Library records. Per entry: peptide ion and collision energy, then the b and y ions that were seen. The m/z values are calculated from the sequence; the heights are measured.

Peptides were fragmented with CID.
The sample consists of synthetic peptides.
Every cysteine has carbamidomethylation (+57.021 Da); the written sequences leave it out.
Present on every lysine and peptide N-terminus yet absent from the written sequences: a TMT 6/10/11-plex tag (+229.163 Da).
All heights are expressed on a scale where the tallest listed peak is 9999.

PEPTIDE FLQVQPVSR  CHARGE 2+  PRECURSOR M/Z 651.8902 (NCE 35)
    229.640 , 300 (y4(2+))
    262.151 , 300 (y2)
    343.203 , 200 (y6(2+))
    377.239 , 5000 (b1)
    458.272 , 3798 (y4)
    463.775 , 200 (y8(2+))
    490.323 , 3701 (b2)
    586.331 , 1899 (y5)
    618.381 , 6401 (b3)
    685.399 , 3100 (y6)
    717.450 , 4099 (b4)
    813.458 , 4599 (y7)
    845.508 , 9999 (b5)
    926.542 , 7001 (y8)
    942.561 , 200 (b6)
    1041.629 , 1500 (b7)
    1128.661 , 1400 (b8)

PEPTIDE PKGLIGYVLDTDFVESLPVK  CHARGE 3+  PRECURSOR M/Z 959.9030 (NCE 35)
    376.276 , 1621 (y1)
    427.797 , 135 (b4(2+))
    475.344 , 270 (y2)
    484.339 , 270 (b5(2+))
    512.850 , 270 (b6(2+))
    572.397 , 9999 (y3)
    574.350 , 135 (y8(2+))
    594.381 , 676 (b7(2+))
    643.915 , 810 (b8(2+))
    684.481 , 135 (b2)
    685.481 , 1351 (y4)
    700.458 , 540 (b9(2+))
    757.971 , 2568 (b10(2+))
    772.513 , 2297 (y5)
    796.443 , 270 (y12(2+))
    808.495 , 540 (b11(2+))
    854.586 , 405 (b4)
    866.008 , 3108 (b12(2+))
    901.556 , 2297 (y6)
    927.509 , 1216 (y14(2+))
    939.542 , 2027 (b13(2+))
    967.670 , 270 (b5)
    989.077 , 2973 (b14(2+))
    1000.624 , 1081 (y7)
    1024.692 , 270 (b6)
    1053.598 , 3379 (b15(2+))
    1097.114 , 2568 (b16(2+))
    1097.614 , 2837 (y18(2+))
    1147.692 , 1081 (y8)
    1153.656 , 5268 (b17(2+))
    1187.755 , 270 (b7)
    1251.717 , 946 (b19(2+))
    1262.719 , 405 (y9)
    1286.824 , 405 (b8)
    1363.767 , 1081 (y10)
    1399.908 , 270 (b9)
    1478.794 , 270 (y11)
    1514.935 , 135 (b10)
    1591.878 , 270 (y12)

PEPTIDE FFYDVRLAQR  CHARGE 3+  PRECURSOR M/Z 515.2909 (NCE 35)
    371.738 , 9999 (y6(2+))
    487.299 , 100 (y4)
    685.377 , 100 (b9(2+))
    802.397 , 3000 (b4)

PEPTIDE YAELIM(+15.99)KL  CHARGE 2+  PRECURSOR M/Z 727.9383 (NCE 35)
    393.234 , 3200 (b1)
    431.785 , 100 (y5(2+))
    464.271 , 2099 (b2)
    489.360 , 2300 (y2)
    593.313 , 6401 (b3)
    636.395 , 2300 (y3)
    662.391 , 9999 (b7(2+))
    706.397 , 5800 (b4)
    749.479 , 1700 (y4)
    819.481 , 5400 (b5)
    862.563 , 2500 (y5)
    966.517 , 900 (b6)
    991.606 , 1300 (y6)
    1062.643 , 2400 (y7)

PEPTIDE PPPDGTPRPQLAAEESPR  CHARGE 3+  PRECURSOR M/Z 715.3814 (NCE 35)
    359.204 , 800 (y3)
    488.246 , 900 (y4)
    524.293 , 300 (b8(2+))
    549.283 , 200 (y10(2+))
    572.819 , 100 (b9(2+))
    617.289 , 100 (y5)
    627.333 , 200 (y11(2+))
    636.355 , 4699 (b4)
    675.860 , 300 (y12(2+))
    688.326 , 500 (y6)
    693.377 , 1600 (b5)
    728.909 , 200 (b12(2+))
    754.894 , 9999 (y14(2+))
    759.363 , 300 (y7)
    764.428 , 300 (b13(2+))
    794.425 , 400 (b6)
    812.408 , 100 (y15(2+))
    828.949 , 1700 (b14(2+))
    860.934 , 400 (y16(2+))
    872.447 , 200 (y8)
    893.470 , 2300 (b15(2+))
    909.461 , 1400 (y17(2+))
    936.986 , 900 (b16(2+))
    985.513 , 700 (b17(2+))
    1097.559 , 700 (y10)
    1272.690 , 100 (b10)

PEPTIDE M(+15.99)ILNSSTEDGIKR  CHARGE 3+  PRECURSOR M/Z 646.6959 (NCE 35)
    781.441 , 5000 (y12(2+))
    882.484 , 5000 (b12(2+))
    891.481 , 9999 (b6)
    1236.598 , 5000 (b9)

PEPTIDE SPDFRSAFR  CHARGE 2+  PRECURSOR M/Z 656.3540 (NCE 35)
    317.202 , 900 (b1)
    318.682 , 200 (y5(2+))
    322.187 , 200 (y2)
    392.217 , 1100 (y6(2+))
    393.224 , 200 (y3)
    414.255 , 200 (b2)
    416.729 , 300 (b5(2+))
    460.245 , 200 (b6(2+))
    480.257 , 600 (y4)
    498.257 , 900 (y8(2+))
    529.282 , 9999 (b3)
    569.298 , 1700 (b8(2+))
    636.358 , 1899 (y5)
    676.350 , 100 (b4)
    783.426 , 5698 (y6)
    832.451 , 400 (b5)
    898.453 , 100 (y7)
    990.521 , 100 (b7)
    995.506 , 900 (y8)
    1137.589 , 900 (b8)

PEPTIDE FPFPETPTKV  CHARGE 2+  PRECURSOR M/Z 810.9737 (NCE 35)
    377.239 , 6098 (b1)
    387.750 , 100 (y5(2+))
    474.291 , 400 (b2)
    475.344 , 600 (y2)
    500.797 , 1100 (y7(2+))
    574.332 , 300 (y8(2+))
    576.392 , 200 (y3)
    621.360 , 2900 (b3)
    622.858 , 1400 (y9(2+))
    673.445 , 3999 (y4)
    752.434 , 3000 (b9(2+))
    774.492 , 2600 (y5)
    847.455 , 1400 (b5)
    903.535 , 300 (y6)
    948.503 , 1100 (b6)
    1000.588 , 5600 (y7)
    1146.603 , 300 (b8)
    1147.656 , 700 (y8)
    1244.709 , 9999 (y9)